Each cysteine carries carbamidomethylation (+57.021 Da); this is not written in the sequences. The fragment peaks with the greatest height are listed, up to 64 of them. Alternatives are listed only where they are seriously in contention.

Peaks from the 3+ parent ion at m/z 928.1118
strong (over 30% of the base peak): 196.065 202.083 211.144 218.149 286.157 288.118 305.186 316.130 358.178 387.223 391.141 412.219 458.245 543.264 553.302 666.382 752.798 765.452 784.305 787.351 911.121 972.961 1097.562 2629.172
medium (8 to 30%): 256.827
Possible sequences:
- WENPLM[+15.9949]GWASTADPLSNMVLTFSAK - strong, 85%
Modifications: oxidation on M6 | Calculated mass: 2781.3142 Da | Mass error: -0.2 ppm | Bond coverage: 8 of 24 | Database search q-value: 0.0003 | Protein: NADH dehydrogenase [ubiquinone] iron-sulfur protein 4, mitochondrial (Ndufs4, Q9CXZ1) | Residues: 107-131 | Taxon: Mus musculus | Observed mass: 2781.314 Da
Identified fragments:
218.149  y2
288.118  internal TAD
305.186  y3
316.130  b2
358.178  internal PLM[+15.9949]
412.219  internal PLSN
458.245  internal NMVL
543.264  internal PLSNM
553.302  y5
666.382  y6
765.452  y7
787.351  b6
1097.562  y10

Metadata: Sample origin: Mus musculus. Recorded for this sample: material: heart mitochondria; extract: digitonin, BN-PAGE gel slices. Proteins were subjected to digestion with trypsin. Data acquired on Q Exactive. The peak lists were processed by MaxQuant, which moves fragments of known charge to their 1+ m/z.